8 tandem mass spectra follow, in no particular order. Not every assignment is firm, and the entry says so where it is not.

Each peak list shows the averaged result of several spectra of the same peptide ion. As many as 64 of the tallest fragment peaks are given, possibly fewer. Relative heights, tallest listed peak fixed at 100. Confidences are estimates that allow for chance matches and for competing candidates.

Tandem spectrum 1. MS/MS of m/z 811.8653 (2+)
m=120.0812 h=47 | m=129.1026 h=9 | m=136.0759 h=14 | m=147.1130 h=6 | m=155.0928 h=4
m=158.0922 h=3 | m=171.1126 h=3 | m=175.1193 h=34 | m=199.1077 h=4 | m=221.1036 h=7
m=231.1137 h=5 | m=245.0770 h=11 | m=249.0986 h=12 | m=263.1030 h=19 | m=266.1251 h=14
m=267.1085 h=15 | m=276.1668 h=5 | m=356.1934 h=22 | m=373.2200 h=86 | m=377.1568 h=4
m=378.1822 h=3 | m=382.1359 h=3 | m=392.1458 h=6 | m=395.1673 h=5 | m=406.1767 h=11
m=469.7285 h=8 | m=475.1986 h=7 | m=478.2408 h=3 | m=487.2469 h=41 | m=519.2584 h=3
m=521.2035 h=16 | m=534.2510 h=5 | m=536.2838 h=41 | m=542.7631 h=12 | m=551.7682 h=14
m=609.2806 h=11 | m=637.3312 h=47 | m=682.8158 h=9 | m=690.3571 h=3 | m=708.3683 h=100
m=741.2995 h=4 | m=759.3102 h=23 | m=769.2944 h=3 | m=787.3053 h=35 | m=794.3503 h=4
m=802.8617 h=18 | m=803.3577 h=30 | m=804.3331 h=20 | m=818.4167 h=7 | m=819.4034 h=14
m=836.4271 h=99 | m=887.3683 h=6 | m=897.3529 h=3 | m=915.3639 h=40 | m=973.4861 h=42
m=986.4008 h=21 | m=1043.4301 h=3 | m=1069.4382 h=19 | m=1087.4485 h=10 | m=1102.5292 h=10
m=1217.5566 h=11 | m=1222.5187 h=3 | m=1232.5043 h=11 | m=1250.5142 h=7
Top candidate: Q[Gln->pyro-Glu]FFDEHQATYPTR, probability 0.99
Modifications: cyclisation to pyroglutamate on Q1
Calculated mass: 1621.7161 Da
Bonds covered: 11 of 12
Fragment annotation: y1+ +R (175.1193), y2+ +T (276.1668), y3+ +P (373.2200), y4+ +Y (536.2838), y5+ +T (637.3312), y6+ +A (708.3683), y7+ +Q (836.4271), y8+ +H (973.4861), y8++ (487.2469), y9+ +E (1102.5292), y9++ (551.7682), y10+ +D (1217.5566), y10++ (609.2806), y11++ +F (682.8158), b3+ +Q[Gln->pyro-Glu]FF (406.1767), b4+ +D (521.2035), b6+ +EH (787.3053), b7+ +Q (915.3639), b8+ +A (986.4008), b9+ +T (1087.4485), b10+ +Y (1250.5142), y1-NH3+ (158.0922), y3-NH3+ (356.1934), y4-NH3+ (519.2584), y6-H2O+ (690.3571), y7-H2O+ (818.4167), y7-NH3+ (819.4034), y8-H2O++ (478.2408), y9-H2O++ (542.7631), b6-H2O+ (769.2944), b7-H2O+ (897.3529), b9-H2O+ (1069.4382), b10-H2O+ (1232.5043), a2+ (231.1137), a3+ (378.1822), a6+ (759.3102), a7+ (887.3683), a10+ (1222.5187), prec-H2O++ (802.8617), prec-NH3++ (803.3577), int(PT-CO) (171.1126), int(PT) (199.1077), int(DE) (245.0770), int(EH-H2O) (249.0986), int(FD) (263.1030), int(HQ) (266.1251), int(EH) (267.1085), int(EHQ-H2O) (377.1568), int(DEH) (382.1359), int(FDE) (392.1458), int(EHQ) (395.1673), Imm-F (120.0812), Imm-Y (136.0759)

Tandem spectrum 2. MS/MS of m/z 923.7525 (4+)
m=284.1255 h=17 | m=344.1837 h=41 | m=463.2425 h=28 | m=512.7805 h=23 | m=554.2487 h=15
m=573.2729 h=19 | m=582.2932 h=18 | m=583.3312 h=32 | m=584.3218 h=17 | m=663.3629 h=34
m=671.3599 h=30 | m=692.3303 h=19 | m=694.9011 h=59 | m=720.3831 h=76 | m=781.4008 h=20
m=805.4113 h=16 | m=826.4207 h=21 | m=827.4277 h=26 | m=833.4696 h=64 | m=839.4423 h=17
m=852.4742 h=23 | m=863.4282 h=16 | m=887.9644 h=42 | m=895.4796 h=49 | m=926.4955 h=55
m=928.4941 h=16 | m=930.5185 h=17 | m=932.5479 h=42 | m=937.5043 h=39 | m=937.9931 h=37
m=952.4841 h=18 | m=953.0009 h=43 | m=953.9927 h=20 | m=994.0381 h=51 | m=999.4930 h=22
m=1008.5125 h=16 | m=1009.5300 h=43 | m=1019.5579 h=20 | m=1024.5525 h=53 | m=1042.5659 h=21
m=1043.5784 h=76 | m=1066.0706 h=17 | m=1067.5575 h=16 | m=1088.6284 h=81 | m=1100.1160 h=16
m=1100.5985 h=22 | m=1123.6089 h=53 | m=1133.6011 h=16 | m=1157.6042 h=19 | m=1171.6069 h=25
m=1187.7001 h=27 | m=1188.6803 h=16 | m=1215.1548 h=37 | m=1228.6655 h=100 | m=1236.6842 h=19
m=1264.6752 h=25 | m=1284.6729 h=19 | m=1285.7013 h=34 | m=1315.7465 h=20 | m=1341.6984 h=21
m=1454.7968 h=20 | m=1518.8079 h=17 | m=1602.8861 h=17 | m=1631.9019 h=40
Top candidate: PVVGDNPFVVVLPDIILDGGTADPLRYNLAAMIAR, probability 0.90
Modifications: none
Calculated mass: 3690.9807 Da
Bonds covered: 10 of 34
Fragment annotation: y12++ (694.9011), y17++ (895.4796), y18++ +D (953.0009), y19++ +L (1009.5300), y20++ +I (1066.0706), y23++ +PDI (1228.6655), b6+ (582.2932), b8+ +PF (826.4207), b10+ +VV (1024.5525), b11+ +V (1123.6089), b12+ +L (1236.6842), y22-NH3++ (1171.6069), b13-H2O+ (1315.7465), int(ADP) (284.1255)

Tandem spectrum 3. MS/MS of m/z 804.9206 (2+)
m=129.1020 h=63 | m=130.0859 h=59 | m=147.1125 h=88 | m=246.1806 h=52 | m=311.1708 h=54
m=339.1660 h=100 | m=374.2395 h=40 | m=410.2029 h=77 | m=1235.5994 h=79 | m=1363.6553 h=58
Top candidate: Q[Gln->pyro-Glu]NLAQVERTPDQVK, probability 0.90
Modifications: cyclisation to pyroglutamate on Q1
Calculated mass: 1607.8267 Da
Bonds covered: 5 of 13
Fragment annotation: y1+ +K (147.1125), y2+ +V (246.1806), y3+ +Q (374.2395), b3+ +Q[Gln->pyro-Glu]NL (339.1660), b4+ +A (410.2029), b11+ (1235.5994), b12+ +Q (1363.6553), y1-H2O+ (129.1020), y1-NH3+ (130.0859), a3+ (311.1708)

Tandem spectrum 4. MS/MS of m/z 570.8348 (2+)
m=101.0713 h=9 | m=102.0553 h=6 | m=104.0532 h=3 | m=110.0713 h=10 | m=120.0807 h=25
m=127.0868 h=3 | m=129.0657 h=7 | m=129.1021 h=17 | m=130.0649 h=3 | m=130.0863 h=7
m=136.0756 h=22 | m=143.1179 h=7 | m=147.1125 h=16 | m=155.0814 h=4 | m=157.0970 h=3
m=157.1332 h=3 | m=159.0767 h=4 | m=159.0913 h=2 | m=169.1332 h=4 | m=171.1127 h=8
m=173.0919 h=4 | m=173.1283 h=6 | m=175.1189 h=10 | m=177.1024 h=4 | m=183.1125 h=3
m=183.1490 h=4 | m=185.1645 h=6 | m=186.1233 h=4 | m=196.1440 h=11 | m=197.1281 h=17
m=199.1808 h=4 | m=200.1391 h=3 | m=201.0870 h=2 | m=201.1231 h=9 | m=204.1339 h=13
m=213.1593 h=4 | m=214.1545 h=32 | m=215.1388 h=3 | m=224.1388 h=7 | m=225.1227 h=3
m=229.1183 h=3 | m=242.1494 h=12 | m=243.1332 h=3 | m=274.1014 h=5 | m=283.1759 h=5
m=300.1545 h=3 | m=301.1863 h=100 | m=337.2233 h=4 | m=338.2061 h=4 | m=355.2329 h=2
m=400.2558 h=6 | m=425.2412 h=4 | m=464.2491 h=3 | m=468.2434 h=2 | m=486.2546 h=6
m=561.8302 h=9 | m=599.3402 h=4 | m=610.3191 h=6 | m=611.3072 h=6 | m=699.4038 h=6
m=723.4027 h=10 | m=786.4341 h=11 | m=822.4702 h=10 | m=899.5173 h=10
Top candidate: QILSGELVPGK, probability 0.99
Modifications: none
Calculated mass: 1139.6550 Da
Bonds covered: 7 of 10
Fragment annotation: y1+ +K (147.1125), y2+ +G (204.1339), y3+ +P (301.1863), y4+ +V (400.2558), y7+ +GEL (699.4038), y8+ +S (786.4341), y9+ +L (899.5173), b2+ +QI (242.1494), b3+ +L (355.2329), y1-H2O+ (129.1021), y1-NH3+ (130.0863), y2-H2O+ (186.1233), y3-H2O+ (283.1759), b2-H2O+ (224.1388), b2-NH3+ (225.1227), b3-H2O+ (337.2233), b3-NH3+ (338.2061), b4-NH3+ (425.2412), b6-H2O+ (610.3191), b6-NH3+ (611.3072), b7-H2O+ (723.4027), b8-H2O+ (822.4702), a1+ (101.0713), a2+ (214.1545), prec-H2O++ (561.8302), int(PG-CO) (127.0868), int(PG) (155.0814), int(VP-CO) (169.1332), int(LS-CO) (173.1283), int(LS-H2O) (183.1125), int(LV-CO) (185.1645), int(VP) (197.1281), int(LS) (201.1231), int(LV) (213.1593), int(EL-CO) (215.1388), int(EL) (243.1332), int(SGE) (274.1014), int(GEL) (300.1545), Imm-E (102.0553)

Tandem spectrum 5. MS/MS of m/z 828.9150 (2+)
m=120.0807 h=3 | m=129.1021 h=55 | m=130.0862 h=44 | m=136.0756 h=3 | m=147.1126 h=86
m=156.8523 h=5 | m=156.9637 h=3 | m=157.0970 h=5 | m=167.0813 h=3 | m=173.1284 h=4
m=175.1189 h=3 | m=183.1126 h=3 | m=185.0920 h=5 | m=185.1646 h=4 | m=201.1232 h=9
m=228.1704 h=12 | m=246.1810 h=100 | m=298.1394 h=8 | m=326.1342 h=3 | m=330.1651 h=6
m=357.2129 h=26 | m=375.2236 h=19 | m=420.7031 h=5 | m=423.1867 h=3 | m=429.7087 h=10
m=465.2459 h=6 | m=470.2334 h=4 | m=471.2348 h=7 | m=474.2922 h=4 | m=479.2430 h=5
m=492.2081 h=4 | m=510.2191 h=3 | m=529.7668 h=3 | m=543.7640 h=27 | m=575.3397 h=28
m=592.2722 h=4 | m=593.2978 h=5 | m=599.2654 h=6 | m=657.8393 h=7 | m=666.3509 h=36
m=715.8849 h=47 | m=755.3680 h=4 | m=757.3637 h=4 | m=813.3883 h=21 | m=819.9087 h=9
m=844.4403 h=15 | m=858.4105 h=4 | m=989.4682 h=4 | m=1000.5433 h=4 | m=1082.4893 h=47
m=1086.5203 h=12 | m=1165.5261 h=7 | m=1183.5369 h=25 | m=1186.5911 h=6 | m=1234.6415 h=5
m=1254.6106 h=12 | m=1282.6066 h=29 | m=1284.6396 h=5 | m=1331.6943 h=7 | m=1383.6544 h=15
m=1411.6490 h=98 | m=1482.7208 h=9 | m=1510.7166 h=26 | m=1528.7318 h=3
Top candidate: Q[Gln->pyro-Glu]DVPSFRPGDTVEVK, probability 0.99
Modifications: cyclisation to pyroglutamate on Q1
Calculated mass: 1655.8155 Da
Bonds covered: 11 of 14
Fragment annotation: y1+ +K (147.1126), y2+ +V (246.1810), y3+ +E (375.2236), y4+ +V (474.2922), y5+ +T (575.3397), y8+ +PGD (844.4403), y9+ +R (1000.5433), y11+ +SF (1234.6415), y12+ +P (1331.6943), y12++ (666.3509), y13++ +V (715.8849), b3+ +Q[Gln->pyro-Glu]DV (326.1342), b4+ +P (423.1867), b5+ +S (510.2191), b7+ +FR (813.3883), b10+ +PGD (1082.4893), b11+ +T (1183.5369), b11++ (592.2722), b12+ +V (1282.6066), b13+ +E (1411.6490), b14+ +V (1510.7166), y1-H2O+ (129.1021), y1-NH3+ (130.0862), y2-H2O+ (228.1704), y3-H2O+ (357.2129), y12-NH3++ (657.8393), b5-H2O+ (492.2081), b11-H2O+ (1165.5261), a3+ (298.1394), a12+ (1254.6106), a13+ (1383.6544), a14+ (1482.7208), prec-H2O++ (819.9087), int(PS-CO) (157.0970), int(PS-H2O) (167.0813), int(TV-CO) (173.1284), int(TV-H2O) (183.1126), int(PS) (185.0920), int(TV) (201.1232), int(TVE) (330.1651), int(PGDTVE) (599.2654), Imm-F (120.0807)

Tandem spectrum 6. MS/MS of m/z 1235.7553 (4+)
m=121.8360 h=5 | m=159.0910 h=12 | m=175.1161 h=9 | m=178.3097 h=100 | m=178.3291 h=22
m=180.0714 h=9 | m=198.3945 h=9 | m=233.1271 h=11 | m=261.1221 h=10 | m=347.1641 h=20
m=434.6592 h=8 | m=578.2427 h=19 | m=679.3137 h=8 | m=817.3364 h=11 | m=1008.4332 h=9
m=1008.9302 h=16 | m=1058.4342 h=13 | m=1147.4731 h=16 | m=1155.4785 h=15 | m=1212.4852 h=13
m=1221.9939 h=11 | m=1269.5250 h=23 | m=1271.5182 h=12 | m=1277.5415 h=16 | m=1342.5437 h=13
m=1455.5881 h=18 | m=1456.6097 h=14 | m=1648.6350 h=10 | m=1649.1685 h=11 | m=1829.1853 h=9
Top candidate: PYASDNFWQM[Oxidation]GDTGPC[Carbamidomethyl]GPC[Carbamidomethyl]TEIFYDHGDHIWGGPPGSPEEDGDR, probability 0.60; else anything else, probability 0.40
Fragment annotation: y1+ +R (175.1161), y3+ +GD (347.1641), y7+ (817.3364), y10+ +PGS (1058.4342), y11+ +P (1155.4785), y11++ (578.2427), y12+ +G (1212.4852), y13+ +G (1269.5250), y14+ +W (1455.5881), b2+ +PY (261.1221), a2+ (233.1271), Imm-W (159.0910), y14+ 13C (1456.6097)

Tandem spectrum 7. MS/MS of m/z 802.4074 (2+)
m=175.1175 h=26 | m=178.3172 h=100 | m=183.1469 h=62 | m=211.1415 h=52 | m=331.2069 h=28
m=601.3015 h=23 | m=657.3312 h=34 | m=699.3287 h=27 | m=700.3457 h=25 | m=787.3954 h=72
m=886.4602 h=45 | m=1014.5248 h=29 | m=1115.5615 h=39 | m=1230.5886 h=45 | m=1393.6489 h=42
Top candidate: PLYDTQVSVSHTTR, probability 0.99
Modifications: none
Calculated mass: 1602.8002 Da
Bonds covered: 8 of 13
Fragment annotation: y1+ +R (175.1175), y5+ (601.3015), y7+ +SV (787.3954), y8+ +V (886.4602), y9+ +Q (1014.5248), y10+ +T (1115.5615), y11+ +D (1230.5886), y12+ +Y (1393.6489), b2+ +PL (211.1415), a2+ (183.1469)

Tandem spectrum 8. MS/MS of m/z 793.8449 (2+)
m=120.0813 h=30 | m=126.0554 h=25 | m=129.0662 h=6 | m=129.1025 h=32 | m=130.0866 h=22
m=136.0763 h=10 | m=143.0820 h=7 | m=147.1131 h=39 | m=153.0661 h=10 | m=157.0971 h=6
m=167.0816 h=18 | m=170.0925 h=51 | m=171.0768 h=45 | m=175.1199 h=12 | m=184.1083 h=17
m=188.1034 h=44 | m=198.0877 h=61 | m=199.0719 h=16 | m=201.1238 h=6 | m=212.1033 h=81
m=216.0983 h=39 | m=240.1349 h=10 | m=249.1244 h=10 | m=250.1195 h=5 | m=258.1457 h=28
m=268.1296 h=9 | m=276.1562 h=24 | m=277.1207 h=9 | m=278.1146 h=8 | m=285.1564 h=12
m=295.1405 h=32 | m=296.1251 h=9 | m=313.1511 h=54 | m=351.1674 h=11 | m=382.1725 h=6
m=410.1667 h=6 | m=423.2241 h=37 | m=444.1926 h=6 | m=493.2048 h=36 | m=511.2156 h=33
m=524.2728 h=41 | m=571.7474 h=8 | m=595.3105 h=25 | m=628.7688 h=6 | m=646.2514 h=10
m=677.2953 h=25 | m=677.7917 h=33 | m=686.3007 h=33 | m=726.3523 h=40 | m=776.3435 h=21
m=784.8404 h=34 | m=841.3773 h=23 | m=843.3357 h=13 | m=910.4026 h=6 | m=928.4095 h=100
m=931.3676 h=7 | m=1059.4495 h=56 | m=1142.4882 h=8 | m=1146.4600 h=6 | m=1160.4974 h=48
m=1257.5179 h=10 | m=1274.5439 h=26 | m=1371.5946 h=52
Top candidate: QSPNTMSDMATFEK, probability 0.99
Modifications: none
Calculated mass: 1585.6752 Da
Bonds covered: 12 of 13
Fragment annotation: y1+ +K (147.1131), y2+ +E (276.1562), y3+ +F (423.2241), y4+ +T (524.2728), y5+ +A (595.3105), y6+ +M (726.3523), y7+ +D (841.3773), y8+ +S (928.4095), y9+ +M (1059.4495), y10+ +T (1160.4974), y11+ +N (1274.5439), y12+ +P (1371.5946), y12++ (686.3007), b2+ +QS (216.0983), b3+ +P (313.1511), y1-H2O+ (129.1025), y1-NH3+ (130.0866), y2-H2O+ (258.1457), y8-H2O+ (910.4026), y10-H2O+ (1142.4882), y10-H2O++ (571.7474), y11-NH3+ (1257.5179), y11-H2O++ (628.7688), y12-H2O++ (677.2953), y12-NH3++ (677.7917), b2-H2O+ (198.0877), b2-NH3+ (199.0719), b3-H2O+ (295.1405), b3-NH3+ (296.1251), b4-NH3+ (410.1667), b5-NH3+ (511.2156), b8-H2O+ (843.3357), b11-H2O+ (1146.4600), a2+ (188.1034), a3+ (285.1564), prec-H2O++ (784.8404), int(PN-CO) (184.1083), int(PN) (212.1033), int(TF) (249.1244), int(FE) (277.1207), int(PNTM) (444.1926), int(PNTMSD) (646.2514), Imm-F (120.0813)

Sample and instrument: Sample from Escherichia coli. The experiment used HCD for fragmentation.